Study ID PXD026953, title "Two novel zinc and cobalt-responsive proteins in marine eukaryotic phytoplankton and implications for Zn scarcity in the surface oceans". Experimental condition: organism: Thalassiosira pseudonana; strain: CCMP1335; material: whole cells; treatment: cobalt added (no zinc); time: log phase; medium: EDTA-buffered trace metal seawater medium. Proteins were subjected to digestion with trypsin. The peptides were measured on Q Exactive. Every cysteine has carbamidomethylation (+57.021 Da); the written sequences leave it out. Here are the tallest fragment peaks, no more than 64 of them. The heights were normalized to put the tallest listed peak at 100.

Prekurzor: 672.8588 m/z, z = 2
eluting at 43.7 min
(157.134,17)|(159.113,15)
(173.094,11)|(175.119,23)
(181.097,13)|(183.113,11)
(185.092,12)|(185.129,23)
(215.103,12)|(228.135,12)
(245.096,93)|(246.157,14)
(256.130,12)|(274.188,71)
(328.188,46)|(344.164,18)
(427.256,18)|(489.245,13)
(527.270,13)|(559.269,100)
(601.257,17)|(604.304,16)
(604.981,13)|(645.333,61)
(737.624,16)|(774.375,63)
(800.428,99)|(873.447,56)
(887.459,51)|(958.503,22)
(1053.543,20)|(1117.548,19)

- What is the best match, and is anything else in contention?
  IATTASPVSGADVR
Certainty: firm, 99%

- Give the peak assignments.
  y1+ (175.119) | y2+ (274.188) | y6+ (604.304) | y8+ (800.428) | y9+ (887.459) | y10+ (958.503) | b2+ (185.129) | a2+ (157.134) | internal ASP (256.130)

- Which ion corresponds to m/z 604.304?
  The ion observed at m/z 604.304 is y6+. It represents the last 6 residues (SGADVR), charge 1+.